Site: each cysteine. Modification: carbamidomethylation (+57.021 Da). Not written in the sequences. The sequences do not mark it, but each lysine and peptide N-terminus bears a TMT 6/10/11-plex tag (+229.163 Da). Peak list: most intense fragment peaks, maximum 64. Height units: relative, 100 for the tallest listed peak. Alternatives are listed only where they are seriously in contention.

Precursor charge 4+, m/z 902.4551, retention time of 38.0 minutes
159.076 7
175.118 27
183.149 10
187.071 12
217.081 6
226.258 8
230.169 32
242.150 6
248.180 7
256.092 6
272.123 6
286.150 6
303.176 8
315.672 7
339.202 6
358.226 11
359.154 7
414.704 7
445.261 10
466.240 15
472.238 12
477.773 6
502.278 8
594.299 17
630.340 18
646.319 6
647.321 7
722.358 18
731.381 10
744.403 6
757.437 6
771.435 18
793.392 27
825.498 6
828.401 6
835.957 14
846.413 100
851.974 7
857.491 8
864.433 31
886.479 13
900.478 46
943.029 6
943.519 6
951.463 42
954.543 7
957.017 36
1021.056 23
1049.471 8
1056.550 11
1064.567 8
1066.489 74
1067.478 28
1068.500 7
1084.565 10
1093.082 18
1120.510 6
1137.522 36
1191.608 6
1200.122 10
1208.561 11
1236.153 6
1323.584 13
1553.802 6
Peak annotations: 175.118 y1 | 303.176 y2 | 466.240 y3 | 594.299 y4 | 722.358 y5 | 793.392 y6 | 864.433 y7 | 951.463 y8 | 1066.489 y9 | 1137.522 y10 | 1208.561 y11 | 1323.584 y12 | 358.226 b1 | 445.261 b2 | 502.278 b3 | 630.340 b4 | 731.381 b5 | 846.413 b6 | 1056.550 b8 | 771.435 b10++ | 835.957 b11++ | 900.478 b12++ | 957.017 b13++ | 1021.056 b14++ | 1064.567 b15++ | 1093.082 b16++ | 1200.122 b18++ | 286.150 y2-NH3 | 1049.471 y9-NH3 | 1120.510 y10-NH3 | 828.401 b6-H2O | 1084.565 b16-NH3++ | 1191.608 b18-NH3++ | 159.076 internal SA | 187.071 internal DA | 217.081 internal TD | 242.150 internal LQ | 272.123 internal GVD | 339.202 internal PLQ | 359.154 internal SGVD | 744.403 internal QKEE | 825.498 internal PLQKE | 954.543 internal PLQKEE | 230.169 cleaved tag
Shortlist:
* QSGQTDPLQKEELQSGVDAAN[+0.9840]SAAQQYQR, probability 90%
Modified residues: deamidation on N21
Molecular formula: C145[13C]8H246N42[15N]2O56
Explained intensity: 83%
Protein match: Ras GTPase-activating-like protein IQGAP1 (IQGAP1, P46940)
Taxon: Homo sapiens
Precursor neutral mass: 3605.791 Da
Order not shown by the fragments: P7-L8, Q9-K10

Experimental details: Organism: Homo sapiens. The sample: strain: SaOS-2; material: osteosarcoma cells; tmt mix: MST4 overexpression and empty vector control, three replicates each. Enzymatic digestion was performed using trypsin. Peptides were fragmented with HCD and the spectra were recorded on Orbitrap Fusion.